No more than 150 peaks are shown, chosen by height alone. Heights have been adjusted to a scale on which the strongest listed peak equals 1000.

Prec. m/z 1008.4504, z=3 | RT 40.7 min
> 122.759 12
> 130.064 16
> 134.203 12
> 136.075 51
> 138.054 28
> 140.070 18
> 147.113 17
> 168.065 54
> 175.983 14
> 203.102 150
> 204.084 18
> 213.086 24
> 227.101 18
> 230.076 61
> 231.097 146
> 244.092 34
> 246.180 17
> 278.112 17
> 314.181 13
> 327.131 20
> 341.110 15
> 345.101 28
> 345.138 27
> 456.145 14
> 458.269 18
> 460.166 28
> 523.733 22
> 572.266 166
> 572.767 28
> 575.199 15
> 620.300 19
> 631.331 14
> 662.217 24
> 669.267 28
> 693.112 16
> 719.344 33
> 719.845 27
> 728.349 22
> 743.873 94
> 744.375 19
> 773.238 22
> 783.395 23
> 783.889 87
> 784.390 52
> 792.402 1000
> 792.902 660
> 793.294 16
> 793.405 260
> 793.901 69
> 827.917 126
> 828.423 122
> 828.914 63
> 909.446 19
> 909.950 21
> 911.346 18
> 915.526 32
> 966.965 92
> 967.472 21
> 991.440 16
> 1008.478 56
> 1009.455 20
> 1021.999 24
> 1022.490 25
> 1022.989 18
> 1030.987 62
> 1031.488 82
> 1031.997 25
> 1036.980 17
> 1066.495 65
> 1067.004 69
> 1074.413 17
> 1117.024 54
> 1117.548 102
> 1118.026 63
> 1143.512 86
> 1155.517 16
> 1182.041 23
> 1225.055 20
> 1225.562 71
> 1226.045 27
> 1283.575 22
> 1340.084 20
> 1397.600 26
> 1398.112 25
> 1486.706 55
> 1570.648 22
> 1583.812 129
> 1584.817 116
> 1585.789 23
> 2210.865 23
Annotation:
- 147.11: y1+
- 246.18: y2+
- 915.53: y8+
- 458.27: y8++
- 743.87: y13++
- 1583.81: y14+
- 792.40: y14++
- 827.92: y15++
- 909.45: y16++
- 1030.99: y18++
- 1066.50: y19++
- 1117.02: y20++
- 1225.06: y22++
- 1340.08: y24++
- 231.10: b2+
- 345.14: b3+
- 460.17: b4+
- 575.20: b5+
- 662.22: b6+
- 783.40: y14-H2O++
- 783.89: y14-NH3++
- 1022.00: y18-H2O++
- 213.09: b2-H2O+
- 327.13: b3-H2O+
- 773.24: b7-H2O+
- 203.10: a2+
- 227.10: int(PE)
- 230.08: int(NN[Deamidated])
- 244.09: int(EN)
- 278.11: int(NY)
- 345.10: int(NN[Deamidated]D)
- 669.27: int(PPETED)
- 136.08: immonium Y
- 744.38: y13++ iso1
- 784.39: y14-NH3++ iso1
- 792.90: y14++ iso1
- 793.41: y14++ iso2
- 793.90: y14++ iso3
- 828.42: y15++ iso1
- 909.95: y16++ iso1
- 1031.49: y18++ iso1
- 1032.00: y18++ iso2
- 1067.00: y19++ iso1
- 1584.82: y14+ iso1
Candidate: TENN[Deamidated]DSETAENYAPPETEDVSNRNVVK, probability 98%
Mods: deamidation on N4 | Molecular formula: C123H191N35O54 | Protein: Sperm acrosome membrane-associated protein 1 (SPACA1, Q9HBV2) | Protein positions: 51-77 | Taxon: Homo sapiens | Precursor neutral mass: 3022.329 Da | Residues whose order the peaks leave open: T1-E2, E10-N11, P15-D19, V20-V25

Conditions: The sample comes from Homo sapiens. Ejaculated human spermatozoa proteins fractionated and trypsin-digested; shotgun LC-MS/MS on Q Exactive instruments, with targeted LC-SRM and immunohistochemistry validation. Sample conditions: material: ejaculated spermatozoa. Fragmentation by HCD.